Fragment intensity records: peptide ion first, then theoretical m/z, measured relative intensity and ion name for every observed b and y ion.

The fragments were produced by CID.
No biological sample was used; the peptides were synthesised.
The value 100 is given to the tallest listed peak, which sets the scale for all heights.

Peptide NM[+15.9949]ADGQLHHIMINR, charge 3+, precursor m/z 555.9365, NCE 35
175.119 (1) (y1)
201.627 (1) (y3²⁺)
262.086 (13) (b2)
267.147 (1) (y4²⁺)
289.162 (1) (y2)
323.689 (1) (y5²⁺)
333.123 (2) (b3)
392.218 (6) (y6²⁺)
402.246 (2) (y3)
442.190 (2) (b8²⁺)
448.150 (4) (b4)
460.748 (4) (y7²⁺)
505.171 (1) (b5)
510.719 (4) (b9²⁺)
517.290 (6) (y8²⁺)
533.286 (8) (y4)
567.261 (2) (b10²⁺)
581.319 (1) (y9²⁺)
609.830 (21) (y10²⁺)
632.782 (2) (b11²⁺)
633.230 (2) (b6)
646.370 (13) (y5)
667.343 (53) (y11²⁺)
689.324 (1) (b12²⁺)
702.862 (100) (y12²⁺)
746.314 (2) (b7)
746.345 (2) (b13²⁺)
783.429 (5) (y6)
883.373 (1) (b8)
920.488 (1) (y7)
1020.432 (1) (b9)
1033.572 (1) (y8)
1133.516 (1) (b10)
1161.631 (1) (y9)

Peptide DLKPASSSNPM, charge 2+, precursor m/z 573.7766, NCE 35
229.118 (3) (b2)
247.111 (60) (y2)
263.155 (1) (b5²⁺)
350.187 (1) (b7²⁺)
357.213 (10) (b3)
361.154 (4) (y3)
393.703 (1) (b8²⁺)
448.186 (2) (y4)
450.725 (3) (b9²⁺)
454.266 (1) (b4)
459.721 (6) (y9²⁺)
499.251 (11) (b10²⁺)
516.263 (2) (y10²⁺)
525.303 (8) (b5)
535.218 (11) (y5)
612.335 (9) (b6)
622.250 (6) (y6)
693.287 (1) (y7)
699.367 (3) (b7)
786.399 (7) (b8)
790.340 (72) (y8)
900.442 (100) (b9)
918.435 (15) (y9)
1031.519 (1) (y10)

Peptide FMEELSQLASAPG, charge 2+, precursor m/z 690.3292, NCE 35
244.129 (7) (y3)
279.116 (1) (b2)
331.161 (6) (y4)
402.198 (11) (y5)
408.159 (2) (b3)
515.282 (15) (y6)
537.201 (9) (b4)
643.341 (24) (y7)
650.285 (47) (b5)
730.373 (35) (y8)
737.317 (11) (b6)
843.457 (5) (y9)
865.376 (20) (b7)
972.500 (3) (y10)
978.460 (29) (b8)
1049.497 (32) (b9)
1101.542 (1) (y11)
1136.529 (17) (b10)
1207.566 (100) (b11)